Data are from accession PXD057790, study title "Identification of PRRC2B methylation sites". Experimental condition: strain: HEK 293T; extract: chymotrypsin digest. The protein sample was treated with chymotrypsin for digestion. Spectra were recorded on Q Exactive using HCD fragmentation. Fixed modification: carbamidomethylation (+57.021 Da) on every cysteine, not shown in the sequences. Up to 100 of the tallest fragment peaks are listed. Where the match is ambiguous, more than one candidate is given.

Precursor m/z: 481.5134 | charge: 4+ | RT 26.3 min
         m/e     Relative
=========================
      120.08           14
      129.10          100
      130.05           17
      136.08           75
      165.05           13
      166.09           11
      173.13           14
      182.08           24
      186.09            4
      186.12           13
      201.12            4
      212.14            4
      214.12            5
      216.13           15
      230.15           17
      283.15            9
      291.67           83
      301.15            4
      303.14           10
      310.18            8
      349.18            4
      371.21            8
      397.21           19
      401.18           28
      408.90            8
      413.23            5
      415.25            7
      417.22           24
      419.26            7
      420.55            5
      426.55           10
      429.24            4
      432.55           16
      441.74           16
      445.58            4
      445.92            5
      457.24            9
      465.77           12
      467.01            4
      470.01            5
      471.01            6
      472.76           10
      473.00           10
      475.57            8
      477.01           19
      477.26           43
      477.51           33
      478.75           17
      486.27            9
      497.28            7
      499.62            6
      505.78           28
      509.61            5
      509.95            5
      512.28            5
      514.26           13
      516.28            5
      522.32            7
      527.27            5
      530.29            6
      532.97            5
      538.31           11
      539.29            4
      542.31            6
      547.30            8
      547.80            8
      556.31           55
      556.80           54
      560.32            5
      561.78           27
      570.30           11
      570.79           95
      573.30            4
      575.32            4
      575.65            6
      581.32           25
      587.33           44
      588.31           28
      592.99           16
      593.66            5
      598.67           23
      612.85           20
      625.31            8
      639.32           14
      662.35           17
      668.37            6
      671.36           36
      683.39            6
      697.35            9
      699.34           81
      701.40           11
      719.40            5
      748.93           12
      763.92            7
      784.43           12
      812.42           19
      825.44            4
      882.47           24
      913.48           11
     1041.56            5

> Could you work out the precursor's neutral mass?
Using (m/z − 1.00728) × 4, the mass is 1922.024 Da.

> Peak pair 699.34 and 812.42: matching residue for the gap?
Gap: 113.08 | Match: leucine or isoleucine (L/I) | Residue mass: 113.08

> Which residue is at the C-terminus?
Tyrosine (Y).

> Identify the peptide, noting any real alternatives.
[+42.0106]-SDRLGQITKGKDGKSKY (confident, 99%)

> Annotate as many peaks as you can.
y1 182.08
y2 310.18
y3 397.21
y5++ 291.67
y6 697.35
y6++ 349.18
y7 825.44
y7++ 413.23
y8 882.47
y8++ 441.74
y9++ 505.78
y10++ 556.31
y10+++ 371.21
y11++ 612.85
y11+++ 408.90
y15+++ 560.32
y16+++ 598.67
b1 130.05
b3 401.18
b4 514.26
b6 699.34
b7 812.42
b8 913.48
b8++ 457.24
b9 1041.56
b12++ 671.36
b14++ 763.92
b14+++ 509.61
b16+++ 581.32
y5-NH3++ 283.15
y10-H2O++ 547.30
y10-NH3++ 547.80
y12-NH3++ 668.37
b9-H2O++ 512.28
b12-H2O++ 662.35
a4 486.27
a7 784.43
prec-H2O++++ 477.01
prec-NH3++++ 477.26
internal-GQ 186.09
internal-KG 186.12
internal-TK-H2O 212.14
internal-KS 216.13
internal-TK 230.15
internal-GKD 301.15
internal-KGKD 429.24
Imm-Y 136.08
prec-NH3++++ 13C 477.51
b14+++ 13C 509.95

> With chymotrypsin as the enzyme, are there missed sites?
The peptide has 1, after L4.

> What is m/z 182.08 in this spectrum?
The identity of the m/z 182.08 peak is y1: the last residue (Y), charge 1+.

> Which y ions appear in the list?
y1, y2, y3, y5, y6, y7, y8, y9, y10, y11, y15 and y16.

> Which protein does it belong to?
Protein PRRC2B (PRRC2B, Q5JSZ5), residues 2 to 18.